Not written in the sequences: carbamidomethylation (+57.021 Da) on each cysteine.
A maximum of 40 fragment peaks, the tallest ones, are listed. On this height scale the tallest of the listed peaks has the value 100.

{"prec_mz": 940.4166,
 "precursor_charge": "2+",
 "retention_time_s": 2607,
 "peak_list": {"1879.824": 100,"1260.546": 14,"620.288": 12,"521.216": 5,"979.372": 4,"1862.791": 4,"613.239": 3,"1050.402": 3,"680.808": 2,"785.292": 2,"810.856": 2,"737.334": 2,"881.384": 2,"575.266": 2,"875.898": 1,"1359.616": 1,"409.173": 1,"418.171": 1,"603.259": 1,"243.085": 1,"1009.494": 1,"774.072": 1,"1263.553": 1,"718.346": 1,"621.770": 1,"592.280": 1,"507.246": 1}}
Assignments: [(613.239, "y4"), (785.292, "y6 +GD"), (979.372, "y8 +GH"), (1050.402, "y9 +A"), (1260.546, "y11 +PI"), (1359.616, "y12 +V"), (737.334, "y13++ +N"), (521.216, "b4"), (620.288, "b5 +V"), (621.770, "y11-H2O++"), (603.259, "b5-NH3"), (1879.824, "prec")]
Suggested sequence: MQFNVPIAGHGDCYDR (confidence 99%)
Elemental formula: C80H118N24O25S2; Theoretical neutral mass: 1878.8141 Da; Precursor mass error: +2.4 ppm; Share of listed intensity explained: 86%; Backbone bonds with an ion: 7 of 15; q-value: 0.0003; From protein: NADH dehydrogenase subunit 7 (CHLRE_09g405850v5, Q6V9A8); Location: 318-333; Organism: Chlamydomonas reinhardtii; Residues the ladder does not order: M1-F3, P6-I7, G9-H10, G11-D12, C13-R16

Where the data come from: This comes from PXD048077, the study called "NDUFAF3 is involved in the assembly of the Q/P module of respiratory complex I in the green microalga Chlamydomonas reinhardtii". The sample was taken from Chlamydomonas reinhardtii. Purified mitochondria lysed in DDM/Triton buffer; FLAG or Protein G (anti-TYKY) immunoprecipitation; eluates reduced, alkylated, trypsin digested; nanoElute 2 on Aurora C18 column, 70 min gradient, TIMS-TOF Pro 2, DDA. Conditions of this sample: material: purified mitochondria; extract: immunoprecipitation eluate. Proteolytic enzyme: trypsin. Instrument of acquisition: Q Exactive.